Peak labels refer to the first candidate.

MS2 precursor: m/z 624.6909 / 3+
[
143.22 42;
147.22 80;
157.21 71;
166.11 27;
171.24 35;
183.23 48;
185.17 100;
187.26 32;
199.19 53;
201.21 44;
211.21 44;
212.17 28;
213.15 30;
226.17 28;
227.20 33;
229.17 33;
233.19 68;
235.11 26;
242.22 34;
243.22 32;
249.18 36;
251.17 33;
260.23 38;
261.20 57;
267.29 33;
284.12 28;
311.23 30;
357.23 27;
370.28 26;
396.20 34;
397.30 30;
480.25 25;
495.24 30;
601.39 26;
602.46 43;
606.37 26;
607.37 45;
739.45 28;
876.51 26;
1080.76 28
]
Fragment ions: 147.22 y1 +K, 260.23 y2 +L, 187.26 y3²⁺ +L, 251.17 y5²⁺ +GA, 602.46 y6 +T, 739.45 y7 +H, 370.28 y7²⁺, 1080.76 y10 +DLL, 185.17 b2 +IA, 284.12 b3 +V, 242.22 y2-H2O, 157.21 a2
Possible identities: {"IAVEEHIDLLHTGALLK": "99%"}
PTMs: none
Precursor error: -0.4 ppm
Explained intensity: 35%
Neutral mass: 1871.051 Da
Termini: one end was not made by the enzyme
Residues whose order the peaks leave open: I1-A2, E4-I7, D8-L10, G13-A14

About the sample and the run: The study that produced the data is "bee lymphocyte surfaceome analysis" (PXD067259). The origin of the sample is Apis mellifera. Recorded for this sample: material: hemocytes; extract: cell-surface tryptic shaving peptides. Peptides were produced with trypsin as the protease. The measurements used Orbitrap Exploris 240 as the mass spectrometer and HCD for fragmentation. Fragment tolerance: 0.5 m/z.